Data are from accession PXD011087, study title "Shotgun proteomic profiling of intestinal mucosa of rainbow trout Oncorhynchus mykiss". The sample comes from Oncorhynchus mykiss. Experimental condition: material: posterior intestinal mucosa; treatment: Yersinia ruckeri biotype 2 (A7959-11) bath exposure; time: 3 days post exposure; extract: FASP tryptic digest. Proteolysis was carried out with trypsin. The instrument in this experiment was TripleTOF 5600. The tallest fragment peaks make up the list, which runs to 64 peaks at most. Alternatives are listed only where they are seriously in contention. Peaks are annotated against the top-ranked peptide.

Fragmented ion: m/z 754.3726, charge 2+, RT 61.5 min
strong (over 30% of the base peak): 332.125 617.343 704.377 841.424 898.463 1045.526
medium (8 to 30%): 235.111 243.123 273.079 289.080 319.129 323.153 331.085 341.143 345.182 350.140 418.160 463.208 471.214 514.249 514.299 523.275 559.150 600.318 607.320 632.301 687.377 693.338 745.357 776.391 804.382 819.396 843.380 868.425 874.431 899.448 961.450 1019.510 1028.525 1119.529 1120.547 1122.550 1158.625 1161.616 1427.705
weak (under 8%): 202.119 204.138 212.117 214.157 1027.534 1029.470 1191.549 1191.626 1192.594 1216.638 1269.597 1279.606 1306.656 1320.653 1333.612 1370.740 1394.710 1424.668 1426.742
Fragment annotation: 1045.526 is y9, 898.463 is y8, 332.125 is b3-18, 617.343 is y5, 704.377 is y6, 841.424 is y7, 1158.625 is y10, 350.140 is b3, 523.275 is y9^2, 745.357 is p-18^2, 804.382 is b7, 235.111 is int SF, 600.318 is y5-17, 1027.534 is y9-18, 1333.612 is b12
Best hit: DSFIFGHSPTMLR (firm, 99%)
Error: +1.1 ppm
Explained intensity: 53%
Bonds covered: 7 of 12
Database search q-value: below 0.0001
Precursor neutral mass: 1506.731 Da